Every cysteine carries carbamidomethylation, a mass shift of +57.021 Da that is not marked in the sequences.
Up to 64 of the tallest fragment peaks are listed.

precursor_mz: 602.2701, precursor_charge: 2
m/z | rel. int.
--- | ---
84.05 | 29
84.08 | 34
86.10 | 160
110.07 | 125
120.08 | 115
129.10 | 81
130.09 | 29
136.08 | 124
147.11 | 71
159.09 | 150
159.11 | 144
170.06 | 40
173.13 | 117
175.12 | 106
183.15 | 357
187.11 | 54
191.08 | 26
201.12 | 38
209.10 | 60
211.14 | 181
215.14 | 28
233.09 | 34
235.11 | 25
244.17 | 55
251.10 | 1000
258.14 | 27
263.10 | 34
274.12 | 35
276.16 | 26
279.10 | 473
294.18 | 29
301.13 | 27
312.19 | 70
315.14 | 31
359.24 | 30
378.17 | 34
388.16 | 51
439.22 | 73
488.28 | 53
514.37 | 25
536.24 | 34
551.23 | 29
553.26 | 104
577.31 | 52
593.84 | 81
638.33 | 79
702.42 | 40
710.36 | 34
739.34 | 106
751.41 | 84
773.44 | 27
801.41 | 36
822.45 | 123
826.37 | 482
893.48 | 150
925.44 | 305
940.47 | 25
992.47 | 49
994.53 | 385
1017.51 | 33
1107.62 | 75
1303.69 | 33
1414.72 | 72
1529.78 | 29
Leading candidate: DYVSWNYEK
Probability correct: 99%
Modified residues: none | Intensity explained: 53% | Bond coverage: 7 of 8 | Neutral mass: 1202.526 Da | Order taken from the database: D1-Y2
Peaks accounted for: E-H2O immonium (84.05) | K-NH3 immonium (84.08) | y1-H2O (129.10) | y1-NH3 (130.09) | Y immonium (136.08) | y1 (147.11) | W immonium (159.09) | VS-CO internal (159.11) | VS internal (187.11) | a2 (251.10) | y2-H2O (258.14) | SW internal (274.12) | y2 (276.16) | b2 (279.10) | WN internal (301.13) | b3 (378.17) | SWN internal (388.16) | y3 (439.22) | y4-NH3 (536.24) | SWNY internal (551.23) | y4 (553.26) | y5 (739.34) | y6 (826.37) | y7 (925.44)

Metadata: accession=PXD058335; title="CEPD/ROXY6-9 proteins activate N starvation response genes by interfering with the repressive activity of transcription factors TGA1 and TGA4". Organism of origin: Arabidopsis thaliana. Experimental condition: strain: Col-0; material: root; treatment: biotin 150 µM, 1 h; extract: streptavidin pull-down of biotinylated proteins. The sample was digested using trypsin. The experiment used Q Exactive HF as its mass spectrometer. Fragment m/z values are singly charged equivalents where a charge could be assigned, and as recorded otherwise.